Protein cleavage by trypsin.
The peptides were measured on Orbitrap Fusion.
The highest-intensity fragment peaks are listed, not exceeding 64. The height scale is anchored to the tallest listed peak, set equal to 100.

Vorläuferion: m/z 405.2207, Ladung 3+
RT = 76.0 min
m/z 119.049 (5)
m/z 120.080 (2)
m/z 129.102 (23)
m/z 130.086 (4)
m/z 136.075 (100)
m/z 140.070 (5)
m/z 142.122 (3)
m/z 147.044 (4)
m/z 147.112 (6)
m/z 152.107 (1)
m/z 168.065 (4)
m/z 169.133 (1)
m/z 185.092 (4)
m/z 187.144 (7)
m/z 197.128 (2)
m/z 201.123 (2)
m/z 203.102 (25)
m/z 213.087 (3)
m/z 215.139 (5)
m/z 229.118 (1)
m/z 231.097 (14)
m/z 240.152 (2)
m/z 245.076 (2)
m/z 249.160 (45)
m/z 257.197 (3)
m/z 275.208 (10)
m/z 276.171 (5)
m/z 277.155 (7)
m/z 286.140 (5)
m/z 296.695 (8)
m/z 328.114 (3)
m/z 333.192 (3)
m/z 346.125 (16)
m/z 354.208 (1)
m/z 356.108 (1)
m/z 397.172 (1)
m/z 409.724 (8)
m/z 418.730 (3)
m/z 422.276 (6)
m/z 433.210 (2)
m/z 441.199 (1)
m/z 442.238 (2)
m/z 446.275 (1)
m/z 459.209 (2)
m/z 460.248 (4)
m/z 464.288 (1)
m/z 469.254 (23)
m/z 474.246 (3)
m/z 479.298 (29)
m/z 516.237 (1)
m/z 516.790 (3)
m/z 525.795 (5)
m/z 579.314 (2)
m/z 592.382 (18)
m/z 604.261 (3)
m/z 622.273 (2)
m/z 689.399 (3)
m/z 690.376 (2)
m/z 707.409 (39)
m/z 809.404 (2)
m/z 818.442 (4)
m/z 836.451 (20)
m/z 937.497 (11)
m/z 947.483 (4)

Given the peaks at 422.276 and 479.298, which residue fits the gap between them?
The gap equals 57.022 and corresponds to glycine (G), which has a residue mass of 57.021.

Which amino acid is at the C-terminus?
Lysine [K].

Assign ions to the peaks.
120.080 immonium F; 129.102 y1-H2O; 130.086 y1-NH3; 136.075 immonium Y; 147.112 y1; 187.144 int. LT-CO; 197.128 int. LT-H2O; 201.123 int. DL-CO; 203.102 int. TE-CO; 213.087 int. TE-H2O; 215.139 int. LT; 229.118 int. DL; 231.097 int. TE; 240.152 y4(2+); 245.076 int. ED; 249.160 a2; 257.197 y2-H2O; 275.208 y2; 276.171 int. FK; 277.155 b2; 286.140 int. DLG; 296.695 y5(2+); 328.114 int. TED-H2O; 333.192 int. GFK; 346.125 int. TED; 354.208 y6(2+); 409.724 y7-H2O(2+); 418.730 y7(2+); 422.276 y3; 433.210 int. DLGF; 446.275 int. LGFK; 459.209 int. LTED; 460.248 y8-H2O(2+); 469.254 y8(2+); 479.298 y4; 516.790 y9-H2O(2+); 525.795 y9(2+); 592.382 y5; 604.261 b5-H2O; 622.273 b5; 689.399 y6-H2O; 690.376 y6-NH3; 707.409 y6; 818.442 y7-H2O; 836.451 y7; 937.497 y8

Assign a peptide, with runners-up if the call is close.
YLTEDLGFKK, high

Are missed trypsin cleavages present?
1 in total, after K9.

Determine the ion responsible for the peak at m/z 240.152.
The signal at m/z 240.152 is annotated y4(2+): the last 4 residues (GFKK), charge 2+.

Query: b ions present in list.
b2 and b5.

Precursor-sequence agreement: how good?
The theoretical value, m/z 405.2203, yields a relative error of +1.0 ppm.